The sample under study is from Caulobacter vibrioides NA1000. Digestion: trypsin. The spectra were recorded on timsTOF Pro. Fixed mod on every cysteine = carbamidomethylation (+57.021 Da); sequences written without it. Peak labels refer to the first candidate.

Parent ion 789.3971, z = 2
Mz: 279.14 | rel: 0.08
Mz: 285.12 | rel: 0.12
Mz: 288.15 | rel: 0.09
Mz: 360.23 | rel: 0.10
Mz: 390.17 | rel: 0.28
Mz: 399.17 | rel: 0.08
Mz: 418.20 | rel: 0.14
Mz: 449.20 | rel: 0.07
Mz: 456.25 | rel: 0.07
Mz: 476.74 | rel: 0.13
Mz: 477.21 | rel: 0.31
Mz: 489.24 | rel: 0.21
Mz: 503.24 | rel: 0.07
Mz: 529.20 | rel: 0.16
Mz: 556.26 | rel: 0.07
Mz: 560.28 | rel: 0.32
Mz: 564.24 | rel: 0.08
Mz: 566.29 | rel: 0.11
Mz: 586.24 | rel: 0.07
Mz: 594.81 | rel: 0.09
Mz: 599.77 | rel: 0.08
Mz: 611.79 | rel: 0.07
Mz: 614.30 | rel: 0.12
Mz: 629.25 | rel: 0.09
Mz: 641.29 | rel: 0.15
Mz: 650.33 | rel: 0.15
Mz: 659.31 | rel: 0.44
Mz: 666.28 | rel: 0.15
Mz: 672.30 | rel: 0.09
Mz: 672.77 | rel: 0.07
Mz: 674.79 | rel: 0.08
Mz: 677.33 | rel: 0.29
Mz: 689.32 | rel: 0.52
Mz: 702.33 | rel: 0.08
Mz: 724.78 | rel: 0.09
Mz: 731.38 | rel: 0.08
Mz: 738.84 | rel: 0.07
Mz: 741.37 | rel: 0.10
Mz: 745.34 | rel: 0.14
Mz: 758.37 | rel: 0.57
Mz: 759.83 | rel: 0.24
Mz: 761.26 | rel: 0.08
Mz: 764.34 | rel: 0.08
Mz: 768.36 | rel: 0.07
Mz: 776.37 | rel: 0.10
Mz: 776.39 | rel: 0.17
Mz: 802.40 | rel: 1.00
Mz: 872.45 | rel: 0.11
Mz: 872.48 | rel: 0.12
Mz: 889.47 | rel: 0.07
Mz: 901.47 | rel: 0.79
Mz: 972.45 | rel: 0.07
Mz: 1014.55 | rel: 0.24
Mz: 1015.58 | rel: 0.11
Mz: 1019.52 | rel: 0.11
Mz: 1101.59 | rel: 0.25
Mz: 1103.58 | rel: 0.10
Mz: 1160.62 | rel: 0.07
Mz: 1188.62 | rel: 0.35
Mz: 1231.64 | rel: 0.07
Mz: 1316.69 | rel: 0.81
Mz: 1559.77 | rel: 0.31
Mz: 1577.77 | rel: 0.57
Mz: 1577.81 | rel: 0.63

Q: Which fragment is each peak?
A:
m/z 802.40: y8
m/z 1316.69: y13
m/z 901.47: y9
m/z 758.37: b7-H2O
m/z 689.32: y7
m/z 659.31: b6-H2O
m/z 1188.62: y12
m/z 560.28: y6
m/z 477.21: b4
m/z 677.33: b6
m/z 390.17: b3
m/z 1101.59: y11
m/z 1014.55: y10
m/z 489.24: y5
m/z 776.39: b7
m/z 650.33: y13-NH3++
m/z 418.20: y4
m/z 872.45: b8-NH3
m/z 594.81: y12++
m/z 672.30: y7-NH3
m/z 288.15: internal SSL
m/z 564.24: b5
m/z 889.47: b8
m/z 1231.64: b12
m/z 1160.62: b11

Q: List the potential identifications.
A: {"FNQSSLVIEAAAN[Deamidated]GR": "90%"}